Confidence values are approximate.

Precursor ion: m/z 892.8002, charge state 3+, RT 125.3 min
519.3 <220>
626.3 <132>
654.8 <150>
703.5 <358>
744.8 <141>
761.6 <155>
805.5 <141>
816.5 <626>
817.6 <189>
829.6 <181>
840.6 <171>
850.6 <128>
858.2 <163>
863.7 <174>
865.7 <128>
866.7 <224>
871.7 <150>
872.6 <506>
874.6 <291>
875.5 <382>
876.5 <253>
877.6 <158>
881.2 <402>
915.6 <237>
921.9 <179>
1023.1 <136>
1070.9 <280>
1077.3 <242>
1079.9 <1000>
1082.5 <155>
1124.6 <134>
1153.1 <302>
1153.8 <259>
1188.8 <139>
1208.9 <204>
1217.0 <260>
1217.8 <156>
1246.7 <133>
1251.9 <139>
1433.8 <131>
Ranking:
1) (cam)-GEQFPIFKLENQDGTVITNDILK (prob. 0.35)
Observed mass: 2675.379 Da
Labelled peaks: b4 519.3, y6 703.5, b12^2 744.8, y7 816.5, y7 13C 817.6, b15-H2O^2 872.6, b15^2 881.2, y8 915.6, y19-H2O^2 1070.9, y19^2 1079.9, y11 1188.8, b10 1246.7

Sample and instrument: The sample originates from Staphylococcus aureus subsp. aureus str. Newman. Conditions of this sample: strain: Newman; material: cells; medium: chemically defined medium without methionine; treatment: methionine addition after methionine deprivation; dose: 10 mM methionine; time: 60 min after methionine addition; method: Orbitrap Elite, label-free. For digestion, trypsin was used. Fragmentation = CID. Fragment masses are of low resolution, good to about 0.5 m/z.